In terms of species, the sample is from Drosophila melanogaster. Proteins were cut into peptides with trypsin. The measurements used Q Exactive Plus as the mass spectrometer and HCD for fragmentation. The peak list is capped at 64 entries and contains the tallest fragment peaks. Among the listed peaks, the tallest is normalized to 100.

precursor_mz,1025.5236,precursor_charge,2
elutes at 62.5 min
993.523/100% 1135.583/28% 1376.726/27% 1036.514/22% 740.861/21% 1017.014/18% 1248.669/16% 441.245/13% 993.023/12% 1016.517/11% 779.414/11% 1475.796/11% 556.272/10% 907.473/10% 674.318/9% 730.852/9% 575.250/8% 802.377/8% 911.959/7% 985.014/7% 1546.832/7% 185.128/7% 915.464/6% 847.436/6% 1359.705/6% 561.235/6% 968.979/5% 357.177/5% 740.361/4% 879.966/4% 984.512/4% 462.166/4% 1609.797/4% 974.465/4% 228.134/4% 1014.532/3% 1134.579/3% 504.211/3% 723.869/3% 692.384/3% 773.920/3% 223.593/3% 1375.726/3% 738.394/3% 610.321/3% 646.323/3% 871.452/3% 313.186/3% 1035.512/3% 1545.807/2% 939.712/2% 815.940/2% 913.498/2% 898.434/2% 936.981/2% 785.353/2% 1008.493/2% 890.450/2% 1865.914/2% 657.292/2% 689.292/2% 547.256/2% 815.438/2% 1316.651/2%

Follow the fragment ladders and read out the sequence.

The precursor, m/z 1025.5236 with charge state 2+, has neutral mass 2049.033 Da.

y series | from C-terminus | start H2O + H+ (19.018):
y1 185.128: +166.110 = R(+10.01)
y2 313.186: +128.058 = Q
y3 441.245: +128.059 = Q
y4 556.272: +115.027 = D
y5 692.384: +136.112 = K(+8.01)
y6 779.414: +87.030 = S
y7 907.473: +128.059 = Q
y8 1036.514: +129.041 = E
y9 1135.583: +99.069 = V
y10 1248.669: +113.086 = L/I
y11 1376.726: +128.057 = Q
y12 1475.796: +99.070 = V
y13 1546.832: +71.036 = A
Whole peptide (MH+) minus the last y ion: 503.21 = a stretch of undetermined residues

b fragments, read from the N-terminus, starting with one proton (1.007):
b2 228.134: +227.127 = perhaps A + R, or L/I + N, or Q + V (order unknown)
b3 357.177: +129.043 = E
b4 504.211: +147.034 = M(+15.99)
b5 575.250: +71.039 = A
b6 674.318: +99.068 = V
b7 802.377: +128.059 = Q
b8 915.464: +113.087 = L/I
b9 1014.532: +99.068 = V
b? 1609.797: +595.265 = a stretch of undetermined residues
b? 1865.914: +256.117 = tentatively Q + Q
Beyond the last b ion, up to the whole peptide (MH+, less water): 166.12 = R(+10.01)

The steps fix [227.127 Da]EM[+15.9949]AVQLVEQSK[+8.0142]DQQR[+10.0083], where a mass stands for residues that they leave open. Leu and Ile weigh the same, so both are written L.

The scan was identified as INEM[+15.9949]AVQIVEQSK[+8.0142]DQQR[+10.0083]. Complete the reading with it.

The gap of 227.127 is IN, calculated 227.127.
Total: 2049.028 Da calculated, 2049.033 Da from the precursor.

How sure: confident
Peaks accounted for: y1 at 185.128, y2 at 313.186, y3 at 441.245, y4 at 556.272, y5 at 692.384, y6 at 779.414, y7 at 907.473, y8 at 1036.514, y9 at 1135.583, y10 at 1248.669, y11 at 1376.726, y12 at 1475.796, y12++ at 738.394, y13 at 1546.832, y13++ at 773.920, y14++ at 847.436, y15++ at 911.959, y16++ at 968.979, b2 at 228.134, b3 at 357.177, b4 at 504.211, b5 at 575.250, b6 at 674.318, b7 at 802.377, b8 at 915.464, b9 at 1014.532, b14 at 1609.797, b16 at 1865.914, y7-NH3 at 890.450, y11-NH3 at 1359.705, y14-CH4SO++ at 815.438, y16-CH4SO++ at 936.981, b6-CH4SO at 610.321, b6-NH3 at 657.292, b7-NH3 at 785.353, b8-NH3 at 898.434, b14-CH4SO at 1545.807, a5 at 547.256, a6 at 646.323, precursor-CH4SO++ at 993.523, precursor-H2O++ at 1016.517, precursor-NH3++ at 1017.014, internal-NEM[+15.9949]A at 462.166, y14-CH4SO++ M+1 at 815.940